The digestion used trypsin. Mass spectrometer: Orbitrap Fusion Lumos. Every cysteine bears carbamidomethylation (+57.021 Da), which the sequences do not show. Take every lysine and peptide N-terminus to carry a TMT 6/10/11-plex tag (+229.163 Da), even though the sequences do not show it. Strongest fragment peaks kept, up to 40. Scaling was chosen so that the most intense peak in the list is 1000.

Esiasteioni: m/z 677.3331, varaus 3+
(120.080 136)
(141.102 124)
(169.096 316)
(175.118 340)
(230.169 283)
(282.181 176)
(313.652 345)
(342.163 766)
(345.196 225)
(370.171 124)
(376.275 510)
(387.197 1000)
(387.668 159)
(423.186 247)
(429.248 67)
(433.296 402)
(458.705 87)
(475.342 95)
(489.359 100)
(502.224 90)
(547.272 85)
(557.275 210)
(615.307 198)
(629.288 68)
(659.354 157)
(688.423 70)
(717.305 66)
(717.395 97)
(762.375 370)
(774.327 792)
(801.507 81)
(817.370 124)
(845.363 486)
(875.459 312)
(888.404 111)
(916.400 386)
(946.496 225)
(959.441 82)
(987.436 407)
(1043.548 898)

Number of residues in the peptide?
The peptide is 17 residues long.

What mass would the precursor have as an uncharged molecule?
It comes to 2028.977 Da, via (m/z − 1.00728) × 3.

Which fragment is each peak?
175.12 -> y1+ +R, 387.20 -> y3+ +PD, 502.22 -> y4+ +D, 615.31 -> y5+ +L, 762.38 -> y6+ +F, 875.46 -> y7+ +L, 946.50 -> y8+ +A, 1043.55 -> y9+ +P, 345.20 -> b1+ +D, 557.28 -> b3+ +PD, 717.31 -> b4+ +C, 774.33 -> b5+ +G, 845.36 -> b6+ +A, 916.40 -> b7+ +A, 987.44 -> b8+ +A, 370.17 -> y3-NH3+, 817.37 -> a6+, 888.40 -> a7+, 959.44 -> a8+, 141.10 -> internal-AP-CO, 169.10 -> internal-AP, 282.18 -> internal-PAL, 429.25 -> internal-PALF, 120.08 -> immonium F, 230.17 -> tag ion

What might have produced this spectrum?
DPDCGAAAPALFLDPDR, near certain, 99%

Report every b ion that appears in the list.
b1, b3, b4, b5, b6, b7 and b8.

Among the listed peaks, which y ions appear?
y1, y3, y4, y5, y6, y7, y8 and y9.